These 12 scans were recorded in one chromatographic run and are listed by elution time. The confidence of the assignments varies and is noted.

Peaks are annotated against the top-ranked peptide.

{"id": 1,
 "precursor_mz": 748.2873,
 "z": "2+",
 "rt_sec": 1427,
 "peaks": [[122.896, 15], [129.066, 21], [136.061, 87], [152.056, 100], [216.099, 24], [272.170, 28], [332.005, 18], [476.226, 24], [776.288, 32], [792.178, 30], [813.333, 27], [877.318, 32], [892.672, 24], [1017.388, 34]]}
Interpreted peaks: 272.17 -> y2 +PR, 476.23 -> y4 +GM(+15.99), 776.29 -> y6 +GY(+79.97), 877.32 -> y7 +T, 129.07 -> b2 +GA, 216.10 -> b3 +S, 1017.39 -> y9-CH4SO
Potential peptides: {"GASQAGM(+15.99)TGY(+79.97)GM(+15.99)PR": "60%", "GASQAGM(+15.99)T(+79.97)GYGM(+15.99)PR": "25%"}
Positional isomers that this scan does not fully resolve.
Observed mass: 1494.560 Da

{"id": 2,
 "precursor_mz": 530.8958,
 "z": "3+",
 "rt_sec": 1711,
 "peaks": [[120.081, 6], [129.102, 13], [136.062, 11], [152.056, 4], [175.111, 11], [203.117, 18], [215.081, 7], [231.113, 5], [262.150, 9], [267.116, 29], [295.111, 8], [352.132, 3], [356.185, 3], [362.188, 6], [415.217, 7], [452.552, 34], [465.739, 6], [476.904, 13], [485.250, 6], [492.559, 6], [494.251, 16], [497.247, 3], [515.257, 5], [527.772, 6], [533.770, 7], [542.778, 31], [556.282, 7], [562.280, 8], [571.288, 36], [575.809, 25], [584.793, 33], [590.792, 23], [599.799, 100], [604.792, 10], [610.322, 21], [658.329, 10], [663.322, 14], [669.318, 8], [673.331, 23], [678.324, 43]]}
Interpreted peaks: 262.15 -> y2 +SR, 215.08 -> y3++ +S(+79.97), 295.11 -> b2 +M(+15.99)F, 352.13 -> b3 +G, 515.26 -> y5-H3PO4, 415.22 -> y8-H3PO4++, 465.74 -> y9-H3PO4++, 494.25 -> y10-H3PO4++, 542.78 -> y11-H3PO4++, 571.29 -> y12-H3PO4++, 599.80 -> y13-H3PO4++, 673.33 -> y14-H3PO4++, 231.11 -> b2-CH4SO, 267.12 -> a2, 120.08 -> F immonium
Potential peptides: {"M(+15.99)FGGPGTASRPSS(+79.97)SR": "50%", "M(+15.99)FGGPGTASRPS(+79.97)SSR": "30%", "M(+15.99)FGGPGTAS(+79.97)RPSSSR": "10%", "M(+15.99)FGGPGTASRPSSS(+79.97)R": "5%"}
Positional isomers that this scan does not fully resolve.
Observed mass: 1589.666 Da

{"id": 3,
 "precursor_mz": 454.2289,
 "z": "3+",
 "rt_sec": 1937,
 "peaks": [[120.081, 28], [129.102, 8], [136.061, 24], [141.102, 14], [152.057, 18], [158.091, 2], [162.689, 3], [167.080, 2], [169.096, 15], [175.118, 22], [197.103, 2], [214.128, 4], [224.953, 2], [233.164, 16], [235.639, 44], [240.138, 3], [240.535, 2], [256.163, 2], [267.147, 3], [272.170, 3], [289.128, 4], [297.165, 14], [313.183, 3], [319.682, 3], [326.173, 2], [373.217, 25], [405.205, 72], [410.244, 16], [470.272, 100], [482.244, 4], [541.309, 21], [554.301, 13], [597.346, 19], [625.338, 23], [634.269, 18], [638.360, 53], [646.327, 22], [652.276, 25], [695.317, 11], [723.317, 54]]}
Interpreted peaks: 175.12 -> y1 +R, 373.22 -> y3 +PT, 470.27 -> y4 +P, 235.64 -> y4++, 541.31 -> y5 +A, 638.36 -> y6 +P, 319.68 -> y6++, 214.13 -> b2 +RG, 652.28 -> b6, 723.32 -> b7 +A, 158.09 -> y1-NH3, 197.10 -> b2-NH3, 297.17 -> b3-H3PO4, 410.24 -> b4-H3PO4, 289.13 -> b5-H2O++, 554.30 -> b6-H3PO4, 634.27 -> b6-H2O, 625.34 -> b7-H3PO4, 695.32 -> a7, 141.10 -> int. AP-CO, 169.10 -> int. AP
Potential peptides: {"RGT(+79.97)LSGAPAPPTR": "95%"}
Calculated mass: 1359.6660 Da
Observed mass: 1359.665 Da

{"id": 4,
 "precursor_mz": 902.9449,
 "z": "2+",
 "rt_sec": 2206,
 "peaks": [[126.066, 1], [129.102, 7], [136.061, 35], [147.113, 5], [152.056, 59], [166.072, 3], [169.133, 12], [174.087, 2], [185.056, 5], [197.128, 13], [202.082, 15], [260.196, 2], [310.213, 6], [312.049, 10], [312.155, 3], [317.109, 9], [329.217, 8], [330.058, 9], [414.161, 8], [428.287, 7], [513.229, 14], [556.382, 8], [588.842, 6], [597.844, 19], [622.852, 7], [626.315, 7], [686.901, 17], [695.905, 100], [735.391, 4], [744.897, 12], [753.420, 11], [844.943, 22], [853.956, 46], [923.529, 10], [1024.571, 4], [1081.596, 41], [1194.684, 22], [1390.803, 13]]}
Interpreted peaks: 147.11 -> y1 +K, 260.20 -> y2 +L, 744.90 -> y13++, 202.08 -> b2 +NS, 317.11 -> b3 +D, 414.16 -> b4 +P, 513.23 -> b5 +V, 626.32 -> b6 +I, 129.10 -> y1-H2O, 329.22 -> y3-H3PO4, 428.29 -> y4-H3PO4, 556.38 -> y5-H3PO4, 923.53 -> y8-H3PO4, 1024.57 -> y9-H3PO4, 1081.60 -> y10-H3PO4, 1194.68 -> y11-H3PO4, 597.84 -> y11-H3PO4++, 1390.80 -> y13-H3PO4, 695.91 -> y13-H3PO4++, 753.42 -> y14-H3PO4++, 185.06 -> b2-NH3, 174.09 -> a2, 853.96 -> precursor-H3PO4++, 169.13 -> int. PV-CO, 197.13 -> int. PV, 310.21 -> int. PVI, 312.16 -> int. DPV
Potential peptides: {"NSDPVIGTHTEKVS(+79.97)LK": "98%"}
Calculated mass: 1803.8768 Da
Observed mass: 1803.875 Da

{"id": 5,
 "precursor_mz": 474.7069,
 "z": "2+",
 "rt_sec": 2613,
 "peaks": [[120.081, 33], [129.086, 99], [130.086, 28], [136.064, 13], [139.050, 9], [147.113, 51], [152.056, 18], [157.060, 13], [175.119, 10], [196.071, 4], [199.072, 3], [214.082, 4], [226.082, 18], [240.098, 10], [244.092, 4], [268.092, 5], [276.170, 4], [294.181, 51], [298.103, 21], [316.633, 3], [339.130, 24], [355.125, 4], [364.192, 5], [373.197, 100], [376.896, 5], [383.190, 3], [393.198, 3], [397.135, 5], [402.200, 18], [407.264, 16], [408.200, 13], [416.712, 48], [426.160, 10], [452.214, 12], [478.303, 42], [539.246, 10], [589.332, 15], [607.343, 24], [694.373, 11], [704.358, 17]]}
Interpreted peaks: 147.11 -> y1 +K, 294.18 -> y2 +F, 407.26 -> y3 +L, 478.30 -> y4 +A, 607.34 -> y5 +E, 694.37 -> y6 +S, 130.09 -> y1-NH3, 276.17 -> y2-H2O, 589.33 -> y5-H2O, 157.06 -> b2-H3PO4, 244.09 -> b3-H3PO4, 120.08 -> F immonium
Potential peptides: {"SS(+79.97)SEALFK": "70%", "S(+79.97)SSEALFK": "30%"}
Positional isomers that this scan does not fully resolve.
Observed mass: 947.399 Da

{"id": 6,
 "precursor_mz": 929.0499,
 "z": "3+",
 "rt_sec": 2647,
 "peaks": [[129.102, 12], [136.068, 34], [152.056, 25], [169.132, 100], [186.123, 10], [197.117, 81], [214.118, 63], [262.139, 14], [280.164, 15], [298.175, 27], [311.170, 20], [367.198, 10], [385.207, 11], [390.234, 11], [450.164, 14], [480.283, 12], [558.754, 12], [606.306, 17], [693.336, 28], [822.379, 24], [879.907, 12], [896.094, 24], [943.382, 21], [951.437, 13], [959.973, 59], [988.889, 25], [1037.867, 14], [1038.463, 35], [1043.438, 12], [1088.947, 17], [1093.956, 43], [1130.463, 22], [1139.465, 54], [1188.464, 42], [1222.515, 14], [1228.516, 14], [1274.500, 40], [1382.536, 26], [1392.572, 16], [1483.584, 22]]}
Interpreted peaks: 262.14 -> y2 +DK, 390.23 -> y3 +K, 606.31 -> y5 +SE, 693.34 -> y6 +S, 822.38 -> y7 +E, 951.44 -> y8 +E, 1038.46 -> y9 +S, 1037.87 -> y17++, 1188.46 -> y20++ +TSL, 214.12 -> b2 +VN, 311.17 -> b3 +P, 129.10 -> y1-H2O, 1222.52 -> y11-H3PO4, 1382.54 -> y12-H3PO4, 1483.58 -> y13-H3PO4, 988.89 -> y17-H3PO4++, 1088.95 -> y19-H3PO4++, 1139.47 -> y20-H3PO4++, 186.12 -> a2, 280.16 -> int. PVT-H2O, 298.18 -> int. PVT, 385.21 -> int. PVTS
Potential peptides: {"VNPVTSLSENYTC(+57.02)S(+79.97)DSEESSEKDK": "85%", "VNPVTSLSENYTC(+57.02)SDS(+79.97)EESSEKDK": "5%"}
Positional isomers that this scan does not fully resolve.
Calculated mass: 2784.1321 Da
Observed mass: 2784.128 Da

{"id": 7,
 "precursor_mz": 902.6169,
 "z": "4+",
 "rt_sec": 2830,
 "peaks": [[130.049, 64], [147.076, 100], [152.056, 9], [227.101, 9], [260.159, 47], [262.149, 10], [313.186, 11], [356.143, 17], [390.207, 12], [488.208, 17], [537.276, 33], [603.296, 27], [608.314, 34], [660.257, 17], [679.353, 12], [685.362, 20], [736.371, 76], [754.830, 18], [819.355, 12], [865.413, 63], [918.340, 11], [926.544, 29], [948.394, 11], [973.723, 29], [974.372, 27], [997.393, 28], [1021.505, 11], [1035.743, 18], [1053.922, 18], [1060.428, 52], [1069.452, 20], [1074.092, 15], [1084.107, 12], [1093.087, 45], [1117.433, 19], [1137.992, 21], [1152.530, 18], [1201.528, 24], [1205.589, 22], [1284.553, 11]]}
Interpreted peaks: 147.08 -> y1 +Q, 260.16 -> y2 +L, 1117.43 -> y30+++, 488.21 -> b4, 660.26 -> b6 +GD, 918.34 -> b8 +EE, 1201.53 -> b11 +GLL, 1053.92 -> b18++, 973.72 -> b25+++, 1035.74 -> b27+++ +AD, 1093.09 -> b29+++ +DG, 130.05 -> y1-NH3, 313.19 -> y3-H2O, 754.83 -> b14-H3PO4++, 819.36 -> b15-H3PO4++, 948.39 -> b17-H3PO4++, 1069.45 -> b19-H3PO4++, 1137.99 -> b20-H3PO4++
Potential peptides: {"TRDDGDEEGLLT(+79.97)HSEEELEHSQDTDADDGALQ": "50%", "TRDDGDEEGLLTHS(+79.97)EEELEHSQDTDADDGALQ": "50%"}
Positional isomers that this scan does not fully resolve.
Observed mass: 3606.438 Da

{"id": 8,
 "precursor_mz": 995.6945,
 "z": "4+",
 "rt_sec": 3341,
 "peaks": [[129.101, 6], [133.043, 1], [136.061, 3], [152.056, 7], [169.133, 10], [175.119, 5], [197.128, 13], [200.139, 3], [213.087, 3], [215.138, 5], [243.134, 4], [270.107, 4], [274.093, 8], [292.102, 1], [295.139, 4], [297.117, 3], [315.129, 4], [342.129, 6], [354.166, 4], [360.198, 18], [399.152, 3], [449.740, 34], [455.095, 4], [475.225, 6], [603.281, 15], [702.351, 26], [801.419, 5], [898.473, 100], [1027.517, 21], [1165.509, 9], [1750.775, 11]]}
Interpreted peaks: 175.12 -> y1 +R, 360.20 -> y3 +GQ, 475.23 -> y4 +D, 603.28 -> y5 +Q, 702.35 -> y6 +V, 801.42 -> y7 +V, 898.47 -> y8 +P, 449.74 -> y8++, 1027.52 -> y9 +E, 243.13 -> b2 +EL, 1750.78 -> b15, 354.17 -> b3-H2O, 215.14 -> a2, 169.13 -> int. PV-CO, 197.13 -> int. PV, 213.09 -> int. PD, 270.11 -> int. GPD, 297.12 -> int. EGQ-H2O, 315.13 -> int. EGQ, 342.13 -> int. PDE, 399.15 -> int. GPDE
Potential peptides: {"ELEGQEPEPRPTEEEPGS(+79.97)PWSGPDELEPVVQDGQR": "70%", "ELEGQEPEPRPTEEEPGSPWS(+79.97)GPDELEPVVQDGQR": "20%"}
Positional isomers that this scan does not fully resolve.
Observed mass: 3978.749 Da

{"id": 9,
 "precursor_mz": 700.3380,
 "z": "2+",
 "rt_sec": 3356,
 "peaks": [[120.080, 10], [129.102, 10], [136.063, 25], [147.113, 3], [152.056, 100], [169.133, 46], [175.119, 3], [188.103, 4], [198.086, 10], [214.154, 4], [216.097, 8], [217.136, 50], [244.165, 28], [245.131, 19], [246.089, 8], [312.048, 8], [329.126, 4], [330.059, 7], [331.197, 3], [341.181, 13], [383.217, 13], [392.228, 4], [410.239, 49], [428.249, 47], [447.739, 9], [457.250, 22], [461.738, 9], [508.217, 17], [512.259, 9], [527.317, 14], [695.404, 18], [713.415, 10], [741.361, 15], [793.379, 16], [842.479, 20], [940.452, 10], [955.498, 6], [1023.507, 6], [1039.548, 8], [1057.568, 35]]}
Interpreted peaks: 147.11 -> y1 +K, 244.17 -> y2 +P, 331.20 -> y3 +S, 428.25 -> y4 +P, 527.32 -> y5 +V, 793.38 -> y7 +S(+79.97)V, 940.45 -> y8 +F, 245.13 -> b2 +IM, 129.10 -> y1-H2O, 410.24 -> y4-H2O, 695.40 -> y7-H3PO4, 842.48 -> y8-H3PO4, 1057.57 -> y10-H3PO4, 217.14 -> a2, 188.10 -> int. NT-CO, 198.09 -> int. NT-H2O, 216.10 -> int. NT, 246.09 -> int. MN, 120.08 -> F immonium
Potential peptides: {"IMNTFS(+79.97)VVPSPK": "98%"}
Calculated mass: 1398.6618 Da
Observed mass: 1398.661 Da

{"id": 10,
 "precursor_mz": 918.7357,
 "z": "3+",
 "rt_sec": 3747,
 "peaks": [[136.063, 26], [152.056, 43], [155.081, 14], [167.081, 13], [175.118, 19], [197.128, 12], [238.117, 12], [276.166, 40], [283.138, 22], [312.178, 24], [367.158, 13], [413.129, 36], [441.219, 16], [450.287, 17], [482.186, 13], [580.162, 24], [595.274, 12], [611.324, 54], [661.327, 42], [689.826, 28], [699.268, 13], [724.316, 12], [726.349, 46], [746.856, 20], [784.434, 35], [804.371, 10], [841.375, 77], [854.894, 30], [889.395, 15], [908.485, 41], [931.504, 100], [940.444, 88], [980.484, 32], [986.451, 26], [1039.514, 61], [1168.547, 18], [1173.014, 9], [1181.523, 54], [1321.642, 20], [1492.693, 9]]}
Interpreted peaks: 175.12 -> y1 +R, 312.18 -> y2 +H, 441.22 -> y3 +E, 611.32 -> y5 +GL, 726.35 -> y6 +D, 841.38 -> y7 +D, 940.44 -> y8 +V, 1039.51 -> y9 +V, 1321.64 -> y12 +PGQ, 661.33 -> y12++, 1492.69 -> y15 +GGG, 746.86 -> y15++, 804.37 -> y16++ +D, 854.89 -> y17++ +T, 197.13 -> a2, 155.08 -> int. GP, 283.14 -> int. PGQ, 580.16 -> int. PS(+79.97)AED
Potential peptides: {"(-17.03)-QIPS(+79.97)AEDLETDGGGPGQVVDDGLEHR": "90%", "(-17.03)-QIPSAEDLET(+79.97)DGGGPGQVVDDGLEHR": "10%"}
Positional isomers that this scan does not fully resolve.
Calculated mass: 2753.1818 Da
Observed mass: 2753.185 Da

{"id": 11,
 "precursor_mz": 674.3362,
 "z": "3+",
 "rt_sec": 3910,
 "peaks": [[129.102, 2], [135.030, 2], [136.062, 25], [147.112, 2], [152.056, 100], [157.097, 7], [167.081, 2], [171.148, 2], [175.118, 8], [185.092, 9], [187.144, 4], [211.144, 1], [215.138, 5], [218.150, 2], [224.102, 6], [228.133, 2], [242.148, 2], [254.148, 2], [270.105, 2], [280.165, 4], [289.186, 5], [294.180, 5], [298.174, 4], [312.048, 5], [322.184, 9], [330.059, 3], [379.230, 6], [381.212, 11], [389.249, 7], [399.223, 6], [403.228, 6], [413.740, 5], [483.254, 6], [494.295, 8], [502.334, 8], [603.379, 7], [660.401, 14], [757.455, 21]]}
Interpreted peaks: 175.12 -> y1 +R, 389.25 -> y3 +TL, 502.33 -> y4 +L, 603.38 -> y5 +T, 660.40 -> y6 +G, 757.46 -> y7 +P, 379.23 -> y7++, 185.09 -> b2 +SP, 298.17 -> b3 +L, 399.22 -> b4 +T, 413.74 -> y8-H3PO4++, 167.08 -> b2-H2O, 280.17 -> b3-H2O, 381.21 -> b4-H2O, 494.30 -> b5-H2O, 157.10 -> a2
Potential peptides: {"SPLTILQDDNS(+79.97)PGTLTLR": "98%"}
Calculated mass: 2019.9878 Da
Observed mass: 2019.987 Da

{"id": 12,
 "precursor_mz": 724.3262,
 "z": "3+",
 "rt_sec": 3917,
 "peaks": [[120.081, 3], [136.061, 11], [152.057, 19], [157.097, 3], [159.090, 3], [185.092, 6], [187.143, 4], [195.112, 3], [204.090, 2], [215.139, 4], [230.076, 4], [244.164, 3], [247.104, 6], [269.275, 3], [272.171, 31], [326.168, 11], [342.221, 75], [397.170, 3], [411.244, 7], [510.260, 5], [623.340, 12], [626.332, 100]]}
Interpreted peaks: 272.17 -> y2 +PR, 326.17 -> y5++ +LVS(+79.97), 626.33 -> y10++
Potential peptides: {"(+42.01)-MEPS(+79.97)PAAGGLETTRLVS(+79.97)PR": "45%", "none of these": "55%"}
Observed mass: 2169.957 Da

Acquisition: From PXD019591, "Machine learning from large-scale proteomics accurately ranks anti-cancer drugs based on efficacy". Sample: Homo sapiens. Experimental condition: material: cancer cell line. For digestion, trypsin was used. What were the spectra measured on? Q Exactive Plus.